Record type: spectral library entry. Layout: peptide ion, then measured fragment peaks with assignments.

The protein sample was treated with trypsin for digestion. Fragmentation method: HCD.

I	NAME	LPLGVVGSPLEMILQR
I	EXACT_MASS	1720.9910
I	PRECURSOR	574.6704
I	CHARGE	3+
110.072(12); 120.081(100); 129.103(39); 130.087(25); 136.076(34);
143.119(24); 147.113(33); 157.135(16); 159.093(7); 171.113(17);
173.093(6); 173.130(11); 175.119(30) y1; 183.114(6); 183.150(17) a2;
185.130(9); 185.166(9); 197.130(6); 199.182(7); 201.125(10);
207.114(33); 211.145(9) b2; 213.088(6); 215.139(21); 217.138(12);
226.450(8); 226.475(6); 228.136(6); 233.166(7); 235.110(15);
242.152(6); 243.135(7); 245.133(9); 261.092(7); 261.159(9);
262.120(8); 286.152(7) y2-NH3; 294.183(11); 303.179(13) y2; 344.129(6);
367.238(7) PLGV internal; 374.176(6) LEM internal; 416.262(32) y3; 468.236(10); 480.322(7) b5;
514.275(42); 529.351(25) y4; 545.770(18); 554.283(10); 567.785(11);
576.302(33); 592.741(14); 628.320(27); 635.796(7); 660.391(27) y5;
705.433(24) b8-H2O; 723.443(15) b8; 741.404(17); 749.374(6); 789.434(34) y6;
805.352(13); 902.524(6) y7; 904.419(12); 911.509(9)
Chance of being right: 99%

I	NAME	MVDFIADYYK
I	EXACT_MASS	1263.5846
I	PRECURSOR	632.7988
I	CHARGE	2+
110.072(39); 120.081(100) imm. F; 127.087(10); 129.103(67) y1-H2O; 130.087(15) y1-NH3;
136.076(74) imm. Y; 143.119(17); 147.114(44) y1; 155.082(17); 158.102(24);
159.093(20); 171.113(17); 173.129(48); 175.120(29); 183.150(17);
185.130(12); 185.165(11); 187.108(17); 189.088(20); 197.129(14);
200.139(15); 201.125(29); 203.122(71) a2; 211.145(14); 215.140(19);
217.083(34); 217.136(35); 229.119(16); 231.117(11) b2; 233.166(22);
245.131(22); 249.159(13); 260.199(10); 262.152(10); 263.104(10);
284.199(16); 287.213(10); 294.183(11); 302.153(11); 310.176(11) y2;
316.151(34); 346.144(10) b3; 361.189(15); 376.185(11); 389.183(13);
391.237(48); 448.258(86); 460.258(17); 473.244(14) y3; 488.251(12);
535.291(57); 587.354(56); 588.366(17); 616.348(26); 643.347(14);
659.310(15) y5; 747.424(10); 782.365(14); 849.453(17); 881.434(20);
919.523(10); 1034.490(18) y8; 1036.508(11); 1063.546(12)
Chance of being right: 99%

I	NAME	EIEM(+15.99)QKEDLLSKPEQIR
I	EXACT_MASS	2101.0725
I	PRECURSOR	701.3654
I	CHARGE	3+
110.072(4); 129.067(3); 129.103(67); 130.088(4); 136.076(4);
147.113(6); 175.120(12) y1; 197.130(9); 198.125(4) SK-H2O internal; 215.140(38) a2;
216.135(22) SK internal; 225.124(6) b2-H2O; 226.121(6); 226.155(5) KP internal; 243.135(7) b2;
248.162(3); 301.190(3); 321.684(11) y5^2; 354.168(3) b3-H2O; 355.164(3) PEQ internal;
385.731(4) y6^2; 416.262(5) y3; 422.228(6); 429.247(3) y7^2; 501.207(4) b4-H2O;
542.333(4) y9^2; 545.309(5) y4; 599.335(6); 600.346(3); 625.335(4) y5-NH3;
639.343(11); 642.360(100) y5; 674.033(6); 680.033(3) prec-CH4SO^3; 684.332(3);
685.375(3); 694.389(6); 694.880(6); 695.699(5) prec-NH3^3; 703.393(93);
728.414(8) y12^2; 770.455(11) y6; 783.934(5) y13-NH3^2; 833.965(3) y14-CH4SO^2; 857.488(36) y7;
865.968(4) y14^2; 871.474(5); 889.479(3); 898.488(7) y15-CH4SO^2; 921.473(3) y15-H2O^2;
930.481(5) y15^2; 970.573(8) y8; 984.554(3); 1001.427(6) b8-H2O; 1003.465(3);
1019.438(6) b8; 1052.566(7); 1083.661(3) y9; 1114.512(3) b9-H2O; 1132.535(4) b9;
1180.629(4); 1198.696(3) y10; 1277.687(7); 1327.726(3) y11
Chance of being right: 99%

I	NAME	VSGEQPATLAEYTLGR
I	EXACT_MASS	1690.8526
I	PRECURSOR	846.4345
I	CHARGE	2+
110.072(9); 120.081(10); 129.103(18); 130.066(8); 130.087(6);
136.076(13) imm. Y; 147.113(11); 153.103(15); 159.093(12); 159.113(5) a2;
169.098(5) b2-H2O; 175.120(11) y1; 181.098(15); 187.072(12); 187.108(8) b2;
195.089(12); 199.109(6); 226.120(9) b3-H2O; 232.141(7) y2; 245.097(46);
248.162(9); 249.091(6); 258.110(8); 274.103(14) SGE internal; 282.146(8);
315.130(11) GEQ internal; 328.133(12); 345.181(5) a4; 346.144(24); 358.147(6);
373.176(13) b4; 379.202(5); 390.200(7); 401.185(6); 402.160(11);
417.219(8); 427.203(9); 445.212(13); 466.237(13); 501.228(5) b5;
594.297(9); 609.339(9) y5; 651.350(9) y12-H2O^2; 665.333(8); 736.368(7);
738.376(10) y6; 809.418(23) y7; 823.400(9); 844.499(12); 910.435(20);
911.436(22); 922.505(14) y8; 1023.552(13) y9; 1094.588(9) y10; 1096.516(16);
1097.518(23); 1130.590(7); 1191.643(100) y11; 1227.578(7); 1243.581(16);
1244.586(28); 1319.702(6) y12; 1343.654(7); 1444.703(13)
Chance of being right: 99%

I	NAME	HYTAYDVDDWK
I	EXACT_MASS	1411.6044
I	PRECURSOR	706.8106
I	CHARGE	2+
110.072(100) imm. H; 120.081(4); 129.103(20) y1-H2O; 130.087(14) y1-NH3; 136.076(22) imm. Y;
138.067(6); 147.113(21) y1; 157.134(4); 159.092(28) imm. W; 170.061(2);
173.093(3) TA internal; 175.120(6); 185.129(3); 215.104(2) DV internal; 215.140(9);
228.114(8); 243.135(7); 244.167(3); 247.108(2) YT-H2O internal; 256.108(3);
265.120(3) YT internal; 273.136(49) a2; 274.142(7); 279.098(3) YD internal; 288.172(6);
298.155(3); 301.131(50) b2; 316.166(6) y2-NH3; 318.146(3) YTA-H2O internal; 330.130(3) DVD internal;
333.193(29) y2; 336.158(2) YTA internal; 340.142(9); 350.135(3) AYD internal; 402.177(5) b3;
445.160(3) DVDD internal; 448.222(8) y3; 451.184(5) TAYD internal; 455.205(2) b4-H2O; 473.216(4) b4;
493.196(2) YDVD internal; 532.247(3); 538.275(2); 550.250(2); 563.248(8) y4;
608.228(2); 636.280(4) b5; 662.317(8) y5; 708.823(7); 733.300(2) b6-H2O;
751.307(9) b6; 777.343(6) y6; 780.307(4); 850.377(2) b7; 940.407(6) y7;
965.407(3) b8; 1011.445(6) y8; 1012.433(3); 1021.450(2); 1062.419(3) b9-H2O;
1080.431(9) b9; 1094.485(2) y9-H2O; 1112.494(16) y9; 1275.559(8) y10
Chance of being right: 99%